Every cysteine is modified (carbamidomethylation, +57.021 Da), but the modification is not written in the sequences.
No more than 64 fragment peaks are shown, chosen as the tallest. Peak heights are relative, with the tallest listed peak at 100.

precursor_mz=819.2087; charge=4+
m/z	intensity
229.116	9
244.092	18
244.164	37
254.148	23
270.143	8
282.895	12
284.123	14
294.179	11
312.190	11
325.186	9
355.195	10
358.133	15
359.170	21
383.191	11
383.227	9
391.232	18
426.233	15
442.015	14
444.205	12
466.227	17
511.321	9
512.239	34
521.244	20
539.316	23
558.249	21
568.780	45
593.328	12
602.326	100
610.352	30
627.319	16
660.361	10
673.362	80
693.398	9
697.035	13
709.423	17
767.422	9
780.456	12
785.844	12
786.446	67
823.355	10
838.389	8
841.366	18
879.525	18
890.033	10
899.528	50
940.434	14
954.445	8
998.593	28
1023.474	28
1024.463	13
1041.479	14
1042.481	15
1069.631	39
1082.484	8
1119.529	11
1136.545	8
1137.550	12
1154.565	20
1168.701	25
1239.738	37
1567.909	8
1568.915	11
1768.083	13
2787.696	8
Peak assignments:
ion	m/z
y2 +PK	244.164
y3 +F	391.232
y5 +PN	602.326
y6 +A	673.362
y7 +L	786.446
y8 +L	899.528
y9 +V	998.593
y10 +A	1069.631
y11 +V	1168.701
y12 +A	1239.738
y15 +TNL	1567.909
b4	444.205
b5 +N	558.249
b8 +PGE	841.366
b9 +V	940.434
b10 +T	1041.479
b11 +L	1154.565
b8-18	823.355
b10-18	1023.474
b11-18	1136.545
int. EV	229.116
int. NE	244.092
int. TAP	270.143
int. PGE	284.123
int. PLT-18	294.179
int. PLT	312.190
int. NEN	358.133
int. PNF	359.170
int. PGEV	383.191
int. TAPL	383.227
int. PLTN	426.233
int. PLTNL	539.316
int. PLTNLA	610.352
b10 iso1	1042.481
y15 iso1	1568.915
ID: TVNENPGEVTLVATAPLTNLAVAVLLAPNFPK (99%)
PTMs: none
Theoretical neutral mass: 3272.8020 Da
Cleavages seen: 17 of 31
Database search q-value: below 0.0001
Protein match: Inosine-uridine preferring nucleoside hydrolase-like (LOC115576895, A0A671UFH4)
Position in protein: 150-181
Species: Sparus aurata
Stretches of unproven order: T1-E4, P6-E8, V12-L17, T18-L20, P28-N29, P31-K32

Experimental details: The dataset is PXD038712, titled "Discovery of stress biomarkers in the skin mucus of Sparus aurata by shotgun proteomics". The analysed material came from Sparus aurata. Recorded for this sample: material: skin mucus; treatment: hypoxia. Cleaved with trypsin. The instrument was Q Exactive.